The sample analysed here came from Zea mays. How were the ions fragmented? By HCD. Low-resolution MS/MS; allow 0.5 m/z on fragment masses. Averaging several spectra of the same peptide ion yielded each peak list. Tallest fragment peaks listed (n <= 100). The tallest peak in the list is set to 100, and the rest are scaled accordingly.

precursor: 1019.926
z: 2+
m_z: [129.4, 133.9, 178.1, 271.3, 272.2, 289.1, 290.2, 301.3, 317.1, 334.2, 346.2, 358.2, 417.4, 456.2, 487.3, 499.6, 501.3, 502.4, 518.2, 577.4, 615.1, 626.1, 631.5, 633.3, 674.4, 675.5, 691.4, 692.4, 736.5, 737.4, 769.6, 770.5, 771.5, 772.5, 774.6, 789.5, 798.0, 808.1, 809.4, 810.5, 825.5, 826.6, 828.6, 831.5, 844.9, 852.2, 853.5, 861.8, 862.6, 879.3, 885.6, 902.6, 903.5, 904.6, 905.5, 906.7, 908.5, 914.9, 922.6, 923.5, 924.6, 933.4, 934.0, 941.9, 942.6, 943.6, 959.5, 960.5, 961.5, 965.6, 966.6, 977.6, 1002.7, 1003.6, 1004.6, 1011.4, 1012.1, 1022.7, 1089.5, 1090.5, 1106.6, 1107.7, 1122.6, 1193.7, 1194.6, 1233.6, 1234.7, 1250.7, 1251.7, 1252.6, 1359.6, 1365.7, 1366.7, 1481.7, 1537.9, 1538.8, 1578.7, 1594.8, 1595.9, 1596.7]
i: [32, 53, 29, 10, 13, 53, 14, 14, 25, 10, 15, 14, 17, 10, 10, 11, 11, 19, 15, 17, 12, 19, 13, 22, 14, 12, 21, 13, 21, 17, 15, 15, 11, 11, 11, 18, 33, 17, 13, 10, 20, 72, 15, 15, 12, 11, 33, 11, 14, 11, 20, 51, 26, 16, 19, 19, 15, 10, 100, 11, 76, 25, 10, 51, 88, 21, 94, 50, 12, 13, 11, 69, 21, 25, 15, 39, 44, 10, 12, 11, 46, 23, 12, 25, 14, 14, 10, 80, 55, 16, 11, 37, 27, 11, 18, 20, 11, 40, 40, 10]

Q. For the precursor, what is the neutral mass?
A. Applying (m/z − 1.00728) × 2 yields 2037.837 Da.

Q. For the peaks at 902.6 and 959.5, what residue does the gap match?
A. The peaks are 56.9 apart, matching glycine (G) with residue mass 57.0.

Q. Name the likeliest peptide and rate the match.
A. GVC(+57.02)QGGDDGSFGPNNC(+57.02)NRK, probability 0.99

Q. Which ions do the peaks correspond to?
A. 959.5 -> y8, 1250.7 -> y11, 1251.7 -> y11 13C, 289.1 -> a3, 941.9 -> y17^2, 902.6 -> y7, 960.5 -> y8 13C, 1106.6 -> y9, 1595.9 -> y15 13C, 1594.8 -> y15, 1011.4 -> precursor-H2O^2, 1365.7 -> y12, 798.0 -> y15^2, 1366.7 -> y12 13C, 903.5 -> y7 13C, 933.4 -> b10, 1193.7 -> y10, 317.1 -> b3, 1107.7 -> y9 13C, 691.4 -> y5, 1538.8 -> y14 13C, 502.4 -> b5, 626.1 -> y11^2, 1537.9 -> y14, 577.4 -> y4, 417.4 -> y3, 769.6 -> y14^2, 1233.6 -> y11-NH3, 674.4 -> b7 or y5-NH3, 1194.6 -> y10 13C, 1089.5 -> y9-NH3, 1234.7 -> y11-NH3 13C

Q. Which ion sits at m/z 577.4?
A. m/z: 577.4 | Ion: y4 | Description: the last 4 residues (CNRK), charge 1+